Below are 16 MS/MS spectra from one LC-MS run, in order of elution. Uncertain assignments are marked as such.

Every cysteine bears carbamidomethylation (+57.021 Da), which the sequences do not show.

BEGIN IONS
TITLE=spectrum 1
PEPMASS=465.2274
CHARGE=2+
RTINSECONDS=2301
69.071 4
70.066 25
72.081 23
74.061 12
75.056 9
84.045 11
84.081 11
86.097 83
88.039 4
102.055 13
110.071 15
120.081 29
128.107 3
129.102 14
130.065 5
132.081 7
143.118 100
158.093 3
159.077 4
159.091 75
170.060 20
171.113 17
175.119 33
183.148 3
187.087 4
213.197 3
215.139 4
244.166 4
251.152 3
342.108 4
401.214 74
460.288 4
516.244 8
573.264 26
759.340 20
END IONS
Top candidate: GIWGDPER (0.99)
Assigned peaks: imm P (70.066), imm E-18 (84.045), imm L/I (86.097), imm D (88.039), imm E (102.055), a2 (143.118), y1-17 (158.093), imm W (159.091), b2 (171.113), y1 (175.119), y3 (401.214), y4 (516.244), y5 (573.264), y6 (759.340)

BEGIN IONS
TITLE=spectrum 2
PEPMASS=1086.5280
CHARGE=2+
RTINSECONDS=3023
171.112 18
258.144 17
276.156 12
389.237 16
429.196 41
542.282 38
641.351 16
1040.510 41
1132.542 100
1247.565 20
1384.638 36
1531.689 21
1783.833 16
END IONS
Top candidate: VAEEIVFHDPTTGASNDIEK (0.90)
Assigned peaks: b2 (171.112), y2-18 (258.144), y2 (276.156), y3 (389.237), b4 (429.196), b5 (542.282), b6 (641.351), b9 (1040.510), y11 (1132.542), y12 (1247.565), y13 (1384.638), y14 (1531.689), b17 (1783.833)

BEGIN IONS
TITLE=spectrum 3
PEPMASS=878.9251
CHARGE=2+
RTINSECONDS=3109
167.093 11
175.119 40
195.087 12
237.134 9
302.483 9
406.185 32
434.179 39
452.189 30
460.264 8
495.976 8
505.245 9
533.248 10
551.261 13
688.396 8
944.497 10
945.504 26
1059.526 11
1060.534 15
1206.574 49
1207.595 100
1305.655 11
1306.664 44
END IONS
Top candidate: EQGHVFDQEGAVWVR (0.90)
Assigned peaks: internal-GH-28 (167.093), y1 (175.119), internal-GH (195.087), internal-HV (237.134), b4-18 (434.179), b4 (452.189), y3 (460.264), b5-18 (533.248), b5 (551.261), y8 (944.497), y9 (1059.526), y9 13C (1060.534), y10 (1206.574), y11 (1305.655)

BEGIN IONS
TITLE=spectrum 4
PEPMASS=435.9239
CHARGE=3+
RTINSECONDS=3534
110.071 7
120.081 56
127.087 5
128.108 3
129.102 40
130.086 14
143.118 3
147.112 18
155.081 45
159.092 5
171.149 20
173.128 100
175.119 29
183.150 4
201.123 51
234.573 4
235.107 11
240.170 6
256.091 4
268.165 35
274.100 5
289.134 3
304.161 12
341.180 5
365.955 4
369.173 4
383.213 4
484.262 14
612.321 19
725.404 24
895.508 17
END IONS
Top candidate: SLIPGLLQTAHR (0.90)
Assigned peaks: imm H (110.071), internal-PG-28 (127.087), internal-PG (155.081), a2 (173.128), y1 (175.119), b2 (201.123), internal-IPG (268.165), y3 (383.213), y4 (484.262), y5 (612.321), y6 (725.404), y8 (895.508)

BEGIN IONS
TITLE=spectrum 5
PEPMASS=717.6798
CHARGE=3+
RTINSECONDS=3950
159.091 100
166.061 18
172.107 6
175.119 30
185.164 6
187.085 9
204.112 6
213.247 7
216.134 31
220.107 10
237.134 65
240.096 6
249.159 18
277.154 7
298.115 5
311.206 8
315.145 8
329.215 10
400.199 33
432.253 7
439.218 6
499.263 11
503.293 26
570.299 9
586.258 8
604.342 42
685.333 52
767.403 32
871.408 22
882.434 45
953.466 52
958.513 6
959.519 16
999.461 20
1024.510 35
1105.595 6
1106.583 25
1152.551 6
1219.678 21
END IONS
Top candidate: VHYVADWQQAADYTASVAR (0.99)
Assigned peaks: imm W (159.091), y1 (175.119), b2 (237.134), internal-WQ (315.145), b3 (400.199), y4 (432.253), b4 (499.263), y5 (503.293), b5 (570.299), y6 (604.342), b6 (685.333), y7 (767.403), b7 (871.408), y8 (882.434), y9 (953.466), b8 (999.461), y10 (1024.510), y11 (1152.551)

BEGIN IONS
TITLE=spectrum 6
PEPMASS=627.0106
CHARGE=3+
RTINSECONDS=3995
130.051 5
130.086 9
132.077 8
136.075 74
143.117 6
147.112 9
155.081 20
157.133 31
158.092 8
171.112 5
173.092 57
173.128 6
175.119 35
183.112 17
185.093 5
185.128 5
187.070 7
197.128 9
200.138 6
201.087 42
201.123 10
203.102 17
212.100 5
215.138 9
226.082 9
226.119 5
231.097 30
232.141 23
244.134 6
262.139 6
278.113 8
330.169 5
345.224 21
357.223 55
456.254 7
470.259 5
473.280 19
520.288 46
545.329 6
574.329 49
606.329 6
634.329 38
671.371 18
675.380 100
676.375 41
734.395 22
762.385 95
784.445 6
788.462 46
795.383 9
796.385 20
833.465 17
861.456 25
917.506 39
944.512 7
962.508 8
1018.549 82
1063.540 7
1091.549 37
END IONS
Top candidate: RSIYNQVTEITTQLGR (0.90)
Assigned peaks: imm Y (136.075), internal-LG-28 (143.117), y1-17 (158.092), internal-LG (171.112), internal-SI-28 (173.128), y1 (175.119), internal-SI-18 (183.112), internal-TT-18 (185.093), internal-IT-18 (197.128), internal-SI (201.123), internal-TT (203.102), internal-IT (215.138), internal-TE (231.097), y2 (232.141), internal-YN (278.113), y3 (345.224), b3 (357.223), y4-17 (456.254), y4 (473.280), b4 (520.288), y5 (574.329), b5 (634.329), y6 (675.380), a6 (734.395), b6 (762.385), y7 (788.462), a7 (833.465), b7 (861.456), y8 (917.506), b8 (962.508), y9 (1018.549), b9 (1091.549)

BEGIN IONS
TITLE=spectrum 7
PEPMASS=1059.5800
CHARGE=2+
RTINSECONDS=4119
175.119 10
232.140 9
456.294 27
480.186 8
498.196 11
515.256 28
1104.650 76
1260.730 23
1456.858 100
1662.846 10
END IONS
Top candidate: SNAGGGAFPVGVPVTHTIPALR (0.60)
Assigned peaks: y1 (175.119), y4 (456.294), b7-17 (498.196), y10 (1104.650), y12 (1260.730), y14 (1456.858), b18 (1662.846)

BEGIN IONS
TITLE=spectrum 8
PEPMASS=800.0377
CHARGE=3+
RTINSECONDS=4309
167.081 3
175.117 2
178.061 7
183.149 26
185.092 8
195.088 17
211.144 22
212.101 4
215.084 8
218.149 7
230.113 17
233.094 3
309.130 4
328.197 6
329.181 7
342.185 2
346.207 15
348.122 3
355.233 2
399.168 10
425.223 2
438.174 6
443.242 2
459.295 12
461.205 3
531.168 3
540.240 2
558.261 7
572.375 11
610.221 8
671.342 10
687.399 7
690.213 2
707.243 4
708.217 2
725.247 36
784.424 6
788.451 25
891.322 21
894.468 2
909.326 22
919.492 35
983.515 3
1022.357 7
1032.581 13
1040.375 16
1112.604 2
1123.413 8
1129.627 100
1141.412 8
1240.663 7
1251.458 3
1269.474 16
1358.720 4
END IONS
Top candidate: GHNEGDDPSMTQPLMTDLIQAK (0.99)
Assigned peaks: internal-PS-18 (167.081), internal-PL-28 (183.149), internal-PS (185.092), b2 (195.088), internal-PL (211.144), internal-TQ-18 (212.101), internal-MT-18 (215.084), y2 (218.149), internal-TQ (230.113), internal-MT (233.094), b3 (309.130), y3-18 (328.197), y3-17 (329.181), internal-PLM (342.185), y3 (346.207), internal-MTD (348.122), internal-LIQ (355.233), b4 (438.174), y4 (459.295), internal-LMTD (461.205), internal-PLMTD (558.261), y5 (572.375), b6 (610.221), internal-PLMTDL (671.342), y6 (687.399), b7-18 (707.243), b7-17 (708.217), b7 (725.247), y7 (788.451), b9-18 (891.322), b9 (909.326), y8 (919.492), b10-18 (1022.357), y9 (1032.581), b10 (1040.375), y10-17 (1112.604), b11-18 (1123.413), y10 (1129.627), b11 (1141.412), y11-17 (1240.663), b12-18 (1251.458), b12 (1269.474), y12 (1358.720)

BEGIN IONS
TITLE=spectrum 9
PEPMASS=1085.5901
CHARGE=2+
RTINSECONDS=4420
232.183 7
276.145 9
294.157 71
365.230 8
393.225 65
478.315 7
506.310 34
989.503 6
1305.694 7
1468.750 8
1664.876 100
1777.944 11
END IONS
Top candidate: GVHVLPVYGGQGYGVQLSALR (0.90)
Assigned peaks: b3-18 (276.145), b3 (294.157), a4 (365.230), b4 (393.225), a5 (478.315), b5 (506.310), y13 (1305.694), y14 (1468.750), y16 (1664.876), y17 (1777.944)

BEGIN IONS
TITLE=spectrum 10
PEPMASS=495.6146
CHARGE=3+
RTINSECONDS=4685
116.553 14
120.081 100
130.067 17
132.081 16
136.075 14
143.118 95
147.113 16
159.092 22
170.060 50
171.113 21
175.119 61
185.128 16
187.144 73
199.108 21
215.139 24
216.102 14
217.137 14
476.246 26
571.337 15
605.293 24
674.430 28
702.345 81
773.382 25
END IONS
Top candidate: GLTITILAPEEATR (0.45); GLTLTILAPEEATR (0.45)
Assigned peaks (best match): a2 (143.118), b2 (171.113), y1 (175.119), internal-LA (185.128), internal-LT-28 (187.144), internal-LT (215.139), y4 (476.246), y5 (605.293), y6 (702.345), y7 (773.382)

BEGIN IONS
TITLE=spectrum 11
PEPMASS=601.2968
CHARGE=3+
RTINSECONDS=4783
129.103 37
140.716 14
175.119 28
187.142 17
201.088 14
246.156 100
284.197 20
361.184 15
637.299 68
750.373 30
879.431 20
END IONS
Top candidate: GAHTLAAEATELFEDAR (0.90)
Assigned peaks: y1 (175.119), internal-AE (201.088), y2 (246.156), y3 (361.184), y5 (637.299), y6 (750.373), y7 (879.431)

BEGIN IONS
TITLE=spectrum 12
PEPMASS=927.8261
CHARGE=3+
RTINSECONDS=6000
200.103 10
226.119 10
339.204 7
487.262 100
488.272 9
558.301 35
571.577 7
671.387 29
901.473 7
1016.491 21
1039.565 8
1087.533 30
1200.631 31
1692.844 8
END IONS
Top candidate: AQELKDIVAAVGADTVIADTELAPSQR (0.90)
Assigned peaks: b2 (200.103), y4 (487.262), y5 (558.301), y6 (671.387), y8 (901.473), y9 (1016.491), b10 (1039.565), y10 (1087.533), y11 (1200.631)

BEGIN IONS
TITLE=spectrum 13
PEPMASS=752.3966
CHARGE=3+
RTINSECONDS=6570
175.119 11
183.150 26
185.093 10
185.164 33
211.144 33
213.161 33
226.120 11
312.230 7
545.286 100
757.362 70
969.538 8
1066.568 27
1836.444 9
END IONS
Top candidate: LVVALDFDGTASPLVPDPMAAR (0.90)
Assigned peaks: y1 (175.119), internal-PL-28 (183.150), internal-SP (185.093), a2 (185.164), internal-PL (211.144), b2 (213.161), b3 (312.230), y5 (545.286), y7 (757.362), y10 (1066.568)

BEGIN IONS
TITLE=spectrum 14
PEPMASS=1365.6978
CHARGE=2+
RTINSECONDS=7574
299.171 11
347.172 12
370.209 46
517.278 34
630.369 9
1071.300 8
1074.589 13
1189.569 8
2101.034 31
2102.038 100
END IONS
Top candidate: AVQAFIPIDSDAELADVTTALGDELR (0.60)
Assigned peaks: b3 (299.171), internal-QAF (347.172), b4 (370.209), b5 (517.278), y10 (1074.589), y20 (2101.034)

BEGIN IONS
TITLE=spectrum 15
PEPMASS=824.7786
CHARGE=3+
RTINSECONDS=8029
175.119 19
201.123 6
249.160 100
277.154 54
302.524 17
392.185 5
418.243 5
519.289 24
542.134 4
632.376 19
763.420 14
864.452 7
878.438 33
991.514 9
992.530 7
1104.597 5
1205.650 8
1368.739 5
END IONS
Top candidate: IYLDPLRPGVEDLLDMITSGVR (0.90)
Assigned peaks: y1 (175.119), a2 (249.160), b2 (277.154), internal-YLD (392.185), y4 (418.243), y5 (519.289), y6 (632.376), y7 (763.420), y8 (878.438), y9 (991.514), y10 (1104.597), b12 (1368.739)

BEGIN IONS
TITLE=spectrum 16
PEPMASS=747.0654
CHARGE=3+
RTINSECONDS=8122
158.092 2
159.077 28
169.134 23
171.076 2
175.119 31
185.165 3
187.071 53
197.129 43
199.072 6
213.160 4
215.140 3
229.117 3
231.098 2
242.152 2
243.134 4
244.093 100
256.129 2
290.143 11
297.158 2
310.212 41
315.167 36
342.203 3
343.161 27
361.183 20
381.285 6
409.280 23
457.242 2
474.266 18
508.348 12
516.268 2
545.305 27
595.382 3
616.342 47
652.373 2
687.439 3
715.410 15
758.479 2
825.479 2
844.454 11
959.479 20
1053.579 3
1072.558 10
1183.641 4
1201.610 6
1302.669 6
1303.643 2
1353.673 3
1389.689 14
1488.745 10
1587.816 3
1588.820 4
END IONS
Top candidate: DAGVPVIVVSTELDEVAALADR (0.99)
Assigned peaks: y1-17 (158.092), a2 (159.077), internal-VP-28 (169.134), y1 (175.119), internal-VI-28 (185.165), b2 (187.071), internal-VP (197.129), internal-VI (213.160), internal-EL-28 (215.140), internal-LD (229.117), internal-TE (231.098), internal-VAA (242.152), internal-EL (243.134), b3 (244.093), y2 (290.143), internal-PVI (310.212), a4 (315.167), b4 (343.161), y3 (361.183), internal-VPVI (409.280), y4-17 (457.242), y4 (474.266), internal-PVIVV (508.348), y5 (545.305), internal-PVIVVS (595.382), y6 (616.342), b7 (652.373), y7 (715.410), y8 (844.454), y9 (959.479), y21-18^2 (1053.579), y10 (1072.558), y11 (1201.610), y13 (1389.689), y14 (1488.745), y15 (1587.816), y15 13C (1588.820)

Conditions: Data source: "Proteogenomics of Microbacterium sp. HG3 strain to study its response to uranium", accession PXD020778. Source species: Microbacterium sp. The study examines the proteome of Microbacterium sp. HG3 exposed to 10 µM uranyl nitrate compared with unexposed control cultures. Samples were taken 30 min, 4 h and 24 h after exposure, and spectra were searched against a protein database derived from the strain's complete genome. The sample: strain: HG3. Cleaved with trypsin. Instrument of acquisition: Q Exactive HF.